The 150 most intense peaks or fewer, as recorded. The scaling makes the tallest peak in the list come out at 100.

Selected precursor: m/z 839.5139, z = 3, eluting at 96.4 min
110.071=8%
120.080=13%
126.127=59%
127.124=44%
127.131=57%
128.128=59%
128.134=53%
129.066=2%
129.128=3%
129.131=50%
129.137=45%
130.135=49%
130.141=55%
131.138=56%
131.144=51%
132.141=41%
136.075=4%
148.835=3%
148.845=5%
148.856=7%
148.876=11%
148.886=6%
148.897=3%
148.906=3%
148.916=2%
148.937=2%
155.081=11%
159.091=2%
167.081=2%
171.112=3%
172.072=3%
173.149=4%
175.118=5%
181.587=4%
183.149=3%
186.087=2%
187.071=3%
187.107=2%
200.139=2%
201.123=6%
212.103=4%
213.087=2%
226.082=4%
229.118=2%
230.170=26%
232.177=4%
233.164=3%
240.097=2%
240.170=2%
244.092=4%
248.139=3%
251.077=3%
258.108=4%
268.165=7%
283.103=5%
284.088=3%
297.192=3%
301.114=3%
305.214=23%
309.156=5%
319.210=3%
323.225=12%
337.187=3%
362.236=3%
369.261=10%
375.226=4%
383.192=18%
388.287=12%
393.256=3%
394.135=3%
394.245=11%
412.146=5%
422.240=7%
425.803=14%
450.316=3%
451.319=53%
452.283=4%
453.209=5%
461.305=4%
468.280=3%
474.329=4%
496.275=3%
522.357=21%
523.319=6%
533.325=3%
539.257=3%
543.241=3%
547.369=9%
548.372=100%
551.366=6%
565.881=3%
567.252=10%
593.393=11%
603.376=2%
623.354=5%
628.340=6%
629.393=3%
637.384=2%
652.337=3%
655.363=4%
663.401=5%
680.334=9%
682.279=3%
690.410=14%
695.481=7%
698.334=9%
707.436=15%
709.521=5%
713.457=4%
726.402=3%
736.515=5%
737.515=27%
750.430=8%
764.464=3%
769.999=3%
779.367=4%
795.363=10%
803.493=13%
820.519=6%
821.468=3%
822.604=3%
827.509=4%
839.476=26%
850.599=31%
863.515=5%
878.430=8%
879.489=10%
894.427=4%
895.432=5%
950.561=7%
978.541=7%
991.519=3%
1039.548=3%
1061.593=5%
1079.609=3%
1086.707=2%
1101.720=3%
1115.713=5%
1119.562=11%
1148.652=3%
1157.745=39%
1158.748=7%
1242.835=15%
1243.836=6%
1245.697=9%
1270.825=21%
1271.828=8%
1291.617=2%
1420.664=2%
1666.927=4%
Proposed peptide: (+304.21)-K(+304.21)LPPGGIPGIDLSDPK(+304.21) [99%]
Mods: a TMTpro tag on the N-terminus, a TMTpro tag on K1 and a TMTpro tag on K16
Chemical formula: C97[13C]21H197N21[15N]6O31
Error: +0.1 ppm
Matched intensity: 60%
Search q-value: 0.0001
Protein's organism: Mus musculus
Observed mass: 2515.520 Da
Residues whose order the peaks leave open: P4-G5, G6-I7
Ions assigned: reporter ion = 126.127 | reporter ion = 127.124 | reporter ion = 127.131 | reporter ion = 128.128 | reporter ion = 128.134 | reporter ion = 129.128 | reporter ion = 129.131 | reporter ion = 129.137 | reporter ion = 130.135 | reporter ion = 130.141 | reporter ion = 131.138 | reporter ion = 131.144 | reporter ion = 132.141 | int PGG = 212.103 | int GIP = 268.165 | whole tag = 305.214 | int PPGG = 309.156 | b1++ = 369.261 | int PGID = 383.192 | int PPGGI = 422.240 | b2++ = 425.803 | y1 = 451.319 | b3++ = 474.329 | int PGIDL = 496.275 | y2 = 548.372 | b5++ = 551.366 | y9++ = 623.354 | y3 = 663.401 | a1 = 709.521 | b9++ = 713.457 | b1 = 737.515 | y4 = 750.430 | b10++ = 769.999 | a2 = 822.604 | b11++ = 827.509 | b2 = 850.599 | y5 = 863.515 | y6 = 978.541 | b5 = 1101.720 | y8 = 1148.652 | y9 = 1245.697 | y14 = 1666.927

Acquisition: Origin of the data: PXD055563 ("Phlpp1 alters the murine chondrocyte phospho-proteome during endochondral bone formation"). The sample is from Mus musculus. Sample details: material: chondrocytes; extract: total protein (unenriched); fraction: 04. Digest: trypsin. Acquisition instrument: Orbitrap Fusion Lumos.